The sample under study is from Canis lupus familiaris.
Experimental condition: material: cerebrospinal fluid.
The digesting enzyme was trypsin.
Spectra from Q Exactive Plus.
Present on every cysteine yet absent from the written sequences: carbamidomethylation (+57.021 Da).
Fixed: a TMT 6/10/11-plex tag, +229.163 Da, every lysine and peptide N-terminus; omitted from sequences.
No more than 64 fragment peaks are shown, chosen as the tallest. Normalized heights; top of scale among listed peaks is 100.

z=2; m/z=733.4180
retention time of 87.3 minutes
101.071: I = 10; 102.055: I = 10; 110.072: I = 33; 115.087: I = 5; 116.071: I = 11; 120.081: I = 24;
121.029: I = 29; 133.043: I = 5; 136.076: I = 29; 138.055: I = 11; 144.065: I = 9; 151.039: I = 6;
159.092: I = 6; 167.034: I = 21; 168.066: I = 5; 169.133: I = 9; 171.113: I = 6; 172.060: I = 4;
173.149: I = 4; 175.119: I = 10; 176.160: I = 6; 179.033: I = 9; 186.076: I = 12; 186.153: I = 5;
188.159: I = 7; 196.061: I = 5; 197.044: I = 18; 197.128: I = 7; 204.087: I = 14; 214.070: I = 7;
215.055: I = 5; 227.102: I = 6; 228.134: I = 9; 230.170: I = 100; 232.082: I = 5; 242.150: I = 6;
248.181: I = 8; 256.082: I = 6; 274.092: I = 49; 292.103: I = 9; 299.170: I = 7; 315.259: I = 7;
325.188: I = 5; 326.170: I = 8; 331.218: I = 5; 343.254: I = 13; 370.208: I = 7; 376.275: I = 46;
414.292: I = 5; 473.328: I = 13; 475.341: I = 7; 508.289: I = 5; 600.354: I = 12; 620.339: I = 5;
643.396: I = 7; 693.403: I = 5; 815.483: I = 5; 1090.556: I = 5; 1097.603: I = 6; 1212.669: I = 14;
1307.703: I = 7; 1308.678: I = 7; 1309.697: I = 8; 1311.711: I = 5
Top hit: LAADFVEDK
Confidence: possible
Other candidates: none close
Fragment assignments:
101.071: I = 10 <?>; 102.055: I = 10 <imm(E)>; 110.072: I = 33 <?>; 115.087: I = 5 <?>; 116.071: I = 11 <?>; 120.081: I = 24 <imm(F)>;
121.029: I = 29 <?>; 133.043: I = 5 <?>; 136.076: I = 29 <?>; 138.055: I = 11 <?>; 144.065: I = 9 <?>; 151.039: I = 6 <?>;
159.092: I = 6 <?>; 167.034: I = 21 <?>; 168.066: I = 5 <?>; 169.133: I = 9 <?>; 171.113: I = 6 <?>; 172.060: I = 4 <?>;
173.149: I = 4 <?>; 175.119: I = 10 <?>; 176.160: I = 6 <?>; 179.033: I = 9 <?>; 186.076: I = 12 <?>; 186.153: I = 5 <?>;
188.159: I = 7 <?>; 196.061: I = 5 <?>; 197.044: I = 18 <?>; 197.128: I = 7 <?>; 204.087: I = 14 <?>; 214.070: I = 7 <?>;
215.055: I = 5 <?>; 227.102: I = 6 <?>; 228.134: I = 9 <?>; 230.170: I = 100 <intact tag>; 232.082: I = 5 <?>; 242.150: I = 6 <?>;
248.181: I = 8 <?>; 256.082: I = 6 <?>; 274.092: I = 49 <?>; 292.103: I = 9 <?>; 299.170: I = 7 <?>; 315.259: I = 7 <a1>;
325.188: I = 5 <?>; 326.170: I = 8 <?>; 331.218: I = 5 <?>; 343.254: I = 13 <b1>; 370.208: I = 7 <?>; 376.275: I = 46 <y1>;
414.292: I = 5 <b2>; 473.328: I = 13 <?>; 475.341: I = 7 <?>; 508.289: I = 5 <?>; 600.354: I = 12 <b4>; 620.339: I = 5 <y3>;
643.396: I = 7 <?>; 693.403: I = 5 <?>; 815.483: I = 5 <?>; 1090.556: I = 5 <b8>; 1097.603: I = 6 <?>; 1212.669: I = 14 <?>;
1307.703: I = 7 <?>; 1308.678: I = 7 <?>; 1309.697: I = 8 <?>; 1311.711: I = 5 <?>